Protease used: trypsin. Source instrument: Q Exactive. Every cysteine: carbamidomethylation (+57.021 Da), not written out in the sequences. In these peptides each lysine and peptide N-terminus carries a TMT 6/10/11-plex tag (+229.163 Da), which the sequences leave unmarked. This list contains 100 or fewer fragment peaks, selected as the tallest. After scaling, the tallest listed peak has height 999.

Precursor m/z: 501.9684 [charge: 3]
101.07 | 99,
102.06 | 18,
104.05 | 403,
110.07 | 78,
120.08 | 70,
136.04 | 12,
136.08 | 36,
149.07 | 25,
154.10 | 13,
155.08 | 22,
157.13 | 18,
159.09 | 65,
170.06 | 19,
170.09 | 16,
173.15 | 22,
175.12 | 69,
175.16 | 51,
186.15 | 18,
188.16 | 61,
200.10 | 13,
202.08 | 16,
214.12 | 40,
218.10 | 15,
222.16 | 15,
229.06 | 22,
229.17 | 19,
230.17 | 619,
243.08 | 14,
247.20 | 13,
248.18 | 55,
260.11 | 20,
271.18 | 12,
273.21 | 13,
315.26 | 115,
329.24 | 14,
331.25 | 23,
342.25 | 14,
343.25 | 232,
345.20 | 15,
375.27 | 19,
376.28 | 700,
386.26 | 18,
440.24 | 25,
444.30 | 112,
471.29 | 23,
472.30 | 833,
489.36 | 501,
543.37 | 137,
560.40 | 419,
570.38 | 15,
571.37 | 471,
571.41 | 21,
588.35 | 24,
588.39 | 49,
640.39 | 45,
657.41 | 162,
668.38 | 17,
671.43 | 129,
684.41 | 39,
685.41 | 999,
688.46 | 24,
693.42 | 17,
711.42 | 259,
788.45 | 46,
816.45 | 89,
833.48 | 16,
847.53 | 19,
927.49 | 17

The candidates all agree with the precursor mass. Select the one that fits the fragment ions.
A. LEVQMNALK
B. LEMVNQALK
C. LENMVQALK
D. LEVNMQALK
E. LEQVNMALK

Answer: D (LEVNMQALK). Per candidate, the matched b and y ions number 6 for A, 7 for B, 7 for C, 9 for D and 5 for E.

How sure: firm
Fragment annotation: 101.07 (imm Q) | 102.06 (imm E) | 104.05 (imm M) | 200.10 (int. QA) | 214.12 (int. VN) | 230.17 (cleaved tag) | 260.11 (int. MQ) | 315.26 (a1) | 343.25 (b1) | 376.28 (y1) | 444.30 (a2) | 472.30 (b2) | 489.36 (y2) | 543.37 (a3) | 560.40 (y3) | 571.37 (b3) | 657.41 (a4) | 668.38 (b4-17) | 671.43 (y4-17) | 685.41 (b4) | 688.46 (y4) | 788.45 (a5) | 816.45 (b5) | 927.49 (b6-17)